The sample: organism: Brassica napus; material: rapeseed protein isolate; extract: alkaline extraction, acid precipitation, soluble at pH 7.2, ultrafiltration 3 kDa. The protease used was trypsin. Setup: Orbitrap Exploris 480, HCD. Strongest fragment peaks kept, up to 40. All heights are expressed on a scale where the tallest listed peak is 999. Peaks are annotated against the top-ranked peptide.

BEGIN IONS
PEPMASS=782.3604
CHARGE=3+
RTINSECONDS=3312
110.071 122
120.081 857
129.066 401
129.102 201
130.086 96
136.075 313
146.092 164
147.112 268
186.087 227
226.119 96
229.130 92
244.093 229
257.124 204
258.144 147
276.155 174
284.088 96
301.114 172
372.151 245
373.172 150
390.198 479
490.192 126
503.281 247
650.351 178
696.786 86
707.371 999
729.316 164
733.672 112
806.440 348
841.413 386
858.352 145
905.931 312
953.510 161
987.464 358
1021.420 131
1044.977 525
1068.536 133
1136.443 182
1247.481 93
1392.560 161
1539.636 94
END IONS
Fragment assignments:
147.112 → y1 +K
276.155 → y2 +E
390.198 → y3 +N
503.281 → y4 +I
650.351 → y5 +F
707.371 → y6 +G
806.440 → y7 +V
953.510 → y8 +F
1068.536 → y9 +D
841.413 → y15(2+)
905.931 → y16(2+) +E
987.464 → y17(2+) +Y
1044.977 → y18(2+) +D
129.066 → b2 +AG
257.124 → b3 +Q
372.151 → b4 +D
1392.560 → b13
696.786 → b13(2+)
1539.636 → b14 +F
129.102 → y1-H2O
130.086 → y1-NH3
258.144 → y2-H2O
373.172 → y3-NH3
229.130 → a3
186.087 → int(GQ)
244.093 → int(QD)
301.114 → int(GQD)
120.081 → imm. F
136.075 → imm. Y
Call: AGQDYEGGRDLDDFVGFINEK
Conf.: confident, 99%
Runners-up: n/a
Modifications: none
Theoretical neutral mass: 2344.0608 Da
Matched intensity: 85%
Bonds covered: 14 of 20